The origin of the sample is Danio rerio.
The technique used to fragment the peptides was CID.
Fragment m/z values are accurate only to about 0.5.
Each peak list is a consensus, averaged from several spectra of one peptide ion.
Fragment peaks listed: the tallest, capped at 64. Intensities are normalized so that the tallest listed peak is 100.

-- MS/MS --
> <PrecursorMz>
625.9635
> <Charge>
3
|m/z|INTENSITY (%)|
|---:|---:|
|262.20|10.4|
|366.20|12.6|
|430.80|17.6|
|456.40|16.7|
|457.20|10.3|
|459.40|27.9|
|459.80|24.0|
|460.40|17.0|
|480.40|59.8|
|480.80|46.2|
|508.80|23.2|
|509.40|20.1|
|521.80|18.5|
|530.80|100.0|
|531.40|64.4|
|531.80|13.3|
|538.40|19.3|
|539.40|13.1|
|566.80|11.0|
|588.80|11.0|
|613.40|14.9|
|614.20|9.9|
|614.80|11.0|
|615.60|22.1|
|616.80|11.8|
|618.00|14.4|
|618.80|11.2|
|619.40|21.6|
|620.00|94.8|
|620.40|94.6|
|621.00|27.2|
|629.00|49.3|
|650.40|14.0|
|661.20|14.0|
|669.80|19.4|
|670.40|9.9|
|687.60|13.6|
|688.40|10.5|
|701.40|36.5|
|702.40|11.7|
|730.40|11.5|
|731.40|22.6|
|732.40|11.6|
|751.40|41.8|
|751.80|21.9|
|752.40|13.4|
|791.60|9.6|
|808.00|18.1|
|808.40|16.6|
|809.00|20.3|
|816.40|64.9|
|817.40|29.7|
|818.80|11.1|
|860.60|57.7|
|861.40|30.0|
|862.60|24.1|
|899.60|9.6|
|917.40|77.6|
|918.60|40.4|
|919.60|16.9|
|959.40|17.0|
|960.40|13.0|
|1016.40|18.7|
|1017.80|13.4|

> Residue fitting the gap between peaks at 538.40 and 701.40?
That is a gap of 163.00, so it matches tyrosine (Y) (residue mass 163.06).

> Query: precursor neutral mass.
That works out to 1874.869 Da: (m/z − 1.00728) × 3.

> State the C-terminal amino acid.
The residue is lysine (K).

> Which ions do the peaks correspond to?
y2 262.20
y4 538.40
y5 701.40
y6 816.40
y7 917.40
y8(2+) 508.80
b8 731.40
b8(2+) 366.20
b9(2+) 430.80
b10(2+) 480.40
b11(2+) 530.80
b13(2+) 669.80
b14(2+) 751.40
b15(2+) 808.00
b11-H2O(2+) 521.80
y7(2+) or b4 459.40
prec-H2O(3+) 620.00
y5 isotope 702.40
b8 isotope 732.40
y6 isotope 817.40
y7 isotope 918.60

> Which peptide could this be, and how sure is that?
Q[Gln->pyro-Glu]PIHSGGAEVTDYYIDK [confident, 99%]

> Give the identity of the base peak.
The peak at m/z 530.80 belongs to b11(2+), i.e. the first 11 residues (QPIHSGGAEVT), charge 2+.

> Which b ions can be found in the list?
b8, b9, b10, b11, b13, b14 and b15.